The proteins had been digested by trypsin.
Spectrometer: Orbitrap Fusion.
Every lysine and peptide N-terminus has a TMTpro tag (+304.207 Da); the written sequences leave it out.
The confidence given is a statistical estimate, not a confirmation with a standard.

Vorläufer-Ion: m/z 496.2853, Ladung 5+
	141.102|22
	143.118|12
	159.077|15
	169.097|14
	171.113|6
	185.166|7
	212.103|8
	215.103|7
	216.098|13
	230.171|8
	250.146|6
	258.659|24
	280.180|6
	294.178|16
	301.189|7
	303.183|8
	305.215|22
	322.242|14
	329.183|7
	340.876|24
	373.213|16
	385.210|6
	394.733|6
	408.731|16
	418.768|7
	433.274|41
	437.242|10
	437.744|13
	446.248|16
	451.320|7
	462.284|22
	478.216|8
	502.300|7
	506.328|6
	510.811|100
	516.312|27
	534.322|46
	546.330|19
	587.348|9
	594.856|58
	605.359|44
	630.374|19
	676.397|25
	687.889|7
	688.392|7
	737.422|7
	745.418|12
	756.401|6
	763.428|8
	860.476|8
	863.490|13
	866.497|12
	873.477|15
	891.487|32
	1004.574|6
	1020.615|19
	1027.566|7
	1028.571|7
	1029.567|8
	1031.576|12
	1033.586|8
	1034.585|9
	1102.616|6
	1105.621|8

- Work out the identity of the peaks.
  141.10 -> int AP-CO, 143.12 -> int GL-CO, 159.08 -> int AS, 169.10 -> int AP, 171.11 -> int GL, 215.10 -> int VD, 216.10 -> int SAG, 305.22 -> intact tag, 329.18 -> int SAGL, 340.88 -> y7+++, 385.21 -> int GLVD, 418.77 -> y5++, 433.27 -> b1, 451.32 -> y1, 462.28 -> y6++, 502.30 -> y7-NH3++, 506.33 -> a2, 510.81 -> y7++, 516.31 -> b2-H2O, 534.32 -> b2, 546.33 -> y8++, 587.35 -> b3-H2O, 594.86 -> y9++, 605.36 -> b3, 630.37 -> y10++, 676.40 -> b4, 687.89 -> y11++, 688.39 -> y11++ 13C, 737.42 -> y12++, 745.42 -> b5-H2O, 763.43 -> b5, 863.49 -> a7, 873.48 -> b7-H2O, 891.49 -> b7, 1004.57 -> b8, 1020.62 -> y7

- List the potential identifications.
  * QTAASAGLVDAPAPSAASRK, probability 99%

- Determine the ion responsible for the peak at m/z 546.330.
  m/z 546.330, ion y8++, the last 8 residues (APSAASRK), charge 2+.